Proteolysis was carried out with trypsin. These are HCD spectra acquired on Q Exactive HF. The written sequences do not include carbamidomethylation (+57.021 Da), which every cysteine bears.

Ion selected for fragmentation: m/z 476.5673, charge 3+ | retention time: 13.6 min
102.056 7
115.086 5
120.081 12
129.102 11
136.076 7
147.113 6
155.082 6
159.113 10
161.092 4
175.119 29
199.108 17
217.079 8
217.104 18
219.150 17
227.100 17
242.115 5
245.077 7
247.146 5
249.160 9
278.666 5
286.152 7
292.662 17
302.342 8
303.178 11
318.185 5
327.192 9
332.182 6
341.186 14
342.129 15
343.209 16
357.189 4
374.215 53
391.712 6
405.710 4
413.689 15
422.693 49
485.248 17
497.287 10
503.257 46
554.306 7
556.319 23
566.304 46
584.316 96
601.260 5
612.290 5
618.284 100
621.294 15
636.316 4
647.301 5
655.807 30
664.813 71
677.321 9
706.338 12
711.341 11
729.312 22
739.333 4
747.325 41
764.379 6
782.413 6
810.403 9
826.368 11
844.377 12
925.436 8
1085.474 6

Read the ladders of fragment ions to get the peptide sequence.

The precursor ion at m/z 476.5673 carries charge 3+, so its neutral mass is 1426.680 Da.

y series, C-terminal residue first, counted from water plus a proton (19.018):
y1 175.119: +156.101 = R
y2 303.178: +128.059 = Q
y3 374.215: +71.037 = A
y4 503.257: +129.042 = E
y5 618.284: +115.027 = D
y6 747.325: +129.041 = E
y7 844.377: +97.052 = P
Remainder from the last y ion to MH+: 583.31 = residues not identified by this step

In the b series, reading runs from the N-terminus and begins at a proton (1.007):
b? 343.209: +342.202 = residues not identified by this step
b? 497.287: +154.078 = a mass that would fit G + P
b? 584.316: +87.029 = S
b? 810.403: +226.087 = a mass that would fit E + P
b? 925.436: +115.033 = D

From these steps alone: <342.202><154.078>SPEDEAQR.

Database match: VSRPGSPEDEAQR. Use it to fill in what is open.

VSR accounts for the 342.202 gap (calc. 342.202).
PG accounts for the 154.078 gap (calc. 154.074).
Peptide mass: 1426.680 Da (calculated).

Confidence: near certain
Fragment assignments: 175.119 is y1+, 303.178 is y2+, 374.215 is y3+, 503.257 is y4+, 618.284 is y5+, 747.325 is y6+, 844.377 is y7+, 422.693 is y7++, 621.294 is y11++, 664.813 is y12++, 343.209 is b3+, 497.287 is b5+, 584.316 is b6+, 292.662 is b6++, 341.186 is b7++, 810.403 is b8+, 405.710 is b8++, 925.436 is b9+, 286.152 is y2-NH3+, 357.189 is y3-NH3+, 485.248 is y4-H2O+, 601.260 is y5-NH3+, 729.312 is y6-H2O+, 826.368 is y7-H2O+, 413.689 is y7-H2O++, 612.290 is y11-H2O++, 655.807 is y12-H2O++, 566.304 is b6-H2O+, 332.182 is b7-H2O++, 159.113 is a2+, 556.319 is a6+, 782.413 is a8+, 155.082 is int PG, 242.115 is int PGS, 245.077 is int ED, 342.129 is int PED, 102.056 is imm E